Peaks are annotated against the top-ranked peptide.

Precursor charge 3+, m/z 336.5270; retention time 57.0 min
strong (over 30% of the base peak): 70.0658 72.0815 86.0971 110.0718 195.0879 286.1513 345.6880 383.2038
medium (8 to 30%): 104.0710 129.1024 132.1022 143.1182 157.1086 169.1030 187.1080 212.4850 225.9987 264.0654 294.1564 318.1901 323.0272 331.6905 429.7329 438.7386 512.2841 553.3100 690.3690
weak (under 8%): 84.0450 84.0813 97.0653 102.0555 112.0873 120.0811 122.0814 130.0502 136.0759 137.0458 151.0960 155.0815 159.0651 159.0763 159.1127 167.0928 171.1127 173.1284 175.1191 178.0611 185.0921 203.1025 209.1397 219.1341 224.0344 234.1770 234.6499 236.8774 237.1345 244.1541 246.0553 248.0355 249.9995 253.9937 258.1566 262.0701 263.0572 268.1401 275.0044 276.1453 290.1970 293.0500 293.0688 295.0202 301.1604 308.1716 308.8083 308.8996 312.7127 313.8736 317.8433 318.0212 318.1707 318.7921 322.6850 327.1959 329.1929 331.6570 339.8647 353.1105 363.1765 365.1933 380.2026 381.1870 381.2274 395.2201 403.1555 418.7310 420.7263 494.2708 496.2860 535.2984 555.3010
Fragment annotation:
ion	m/z
y1	132.1022
y2	219.1341
y5	512.2841
b2	286.1513
b3	383.2038
b4	496.2860
b5	553.3100
b6	690.3690
b6^2	345.6880
b7^2	395.2201
b8^2	438.7386
y5-H2O	494.2708
b2-H2O	268.1401
b3-H2O	365.1933
b5-H2O	535.2984
b8-H2O^2	429.7329
a2	258.1566
internal-LG-CO	143.1182
internal-VS-CO	159.1127
internal-GH-CO	167.0928
internal-LG	171.1127
internal-VS	187.1080
internal-GH	195.0879
internal-HV-CO	209.1397
internal-HV	237.1345
internal-GHV	294.1564
internal-LGH	308.1716
internal-GHVS	381.1870
imm P	70.0658
imm V	72.0815
imm E-H2O	84.0450
imm L/I	86.0971
imm E	102.0555
imm H	110.0718
imm R-NH3	112.0873
Possible peptides:
1) REPLGHVSL, 99%
Elemental formula: C44H74N14O13
Monoisotopic mass: 1006.5560 Da
Share of listed intensity explained: 66%
Bonds covered: 7 of 8
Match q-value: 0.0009
Protein: Adhesion G-protein coupled receptor V1 (ADGRV1, Q8WXG9)
Location: 2986-2994
Observed mass: 1006.559 Da
Order taken from the database: R1-E2

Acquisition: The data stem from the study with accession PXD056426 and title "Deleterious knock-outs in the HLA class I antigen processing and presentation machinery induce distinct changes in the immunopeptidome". The biological material was derived from Homo sapiens. The sample: strain: HAP1; material: cultured cells; extract: HLA class I immunopeptides (W6/32 immunoprecipitation). The peptides under study were measured in the absence of a protease digestion step. Precursors were fragmented using HCD; instrument: Q Exactive HF.